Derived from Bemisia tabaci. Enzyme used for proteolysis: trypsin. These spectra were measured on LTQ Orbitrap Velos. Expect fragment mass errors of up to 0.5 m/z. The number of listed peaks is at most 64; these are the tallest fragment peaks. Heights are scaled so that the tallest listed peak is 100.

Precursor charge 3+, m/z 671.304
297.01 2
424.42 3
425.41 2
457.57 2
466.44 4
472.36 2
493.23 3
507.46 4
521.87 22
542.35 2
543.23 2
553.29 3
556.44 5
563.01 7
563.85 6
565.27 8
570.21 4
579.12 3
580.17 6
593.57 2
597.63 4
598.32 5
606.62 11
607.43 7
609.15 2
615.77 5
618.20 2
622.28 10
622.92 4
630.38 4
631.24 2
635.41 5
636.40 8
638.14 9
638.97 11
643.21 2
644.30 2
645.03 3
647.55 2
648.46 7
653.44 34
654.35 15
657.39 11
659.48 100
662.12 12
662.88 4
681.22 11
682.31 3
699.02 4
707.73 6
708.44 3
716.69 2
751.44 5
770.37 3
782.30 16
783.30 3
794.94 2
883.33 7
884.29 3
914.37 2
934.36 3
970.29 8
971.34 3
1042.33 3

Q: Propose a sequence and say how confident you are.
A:
1) VVHHYDYQSTTTSSGSDK (prob. 0.99)

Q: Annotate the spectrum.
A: b8^2 = 521.87, y8 = 782.30, b11-H2O^2 = 657.39, y7 = 681.22, b10-H2O^2 = 606.62, y12-H2O^2 = 622.28, b5 = 636.40, b9^2 = 565.27, y10 = 970.29, y9 = 883.33, y6 = 580.17, b10^2 = 615.77, b8 = 1042.33, y14^2 = 770.37, y7 iso1 = 682.31, y8 iso1 = 783.30, y9 iso1 = 884.29, y5 = 493.23, y10 iso1 = 971.34, b7 = 914.37

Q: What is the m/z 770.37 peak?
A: That's y14^2 at m/z 770.37, in other words the last 14 residues (YDYQSTTTSSGSDK), charge 2+.

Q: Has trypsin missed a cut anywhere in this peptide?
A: No, none.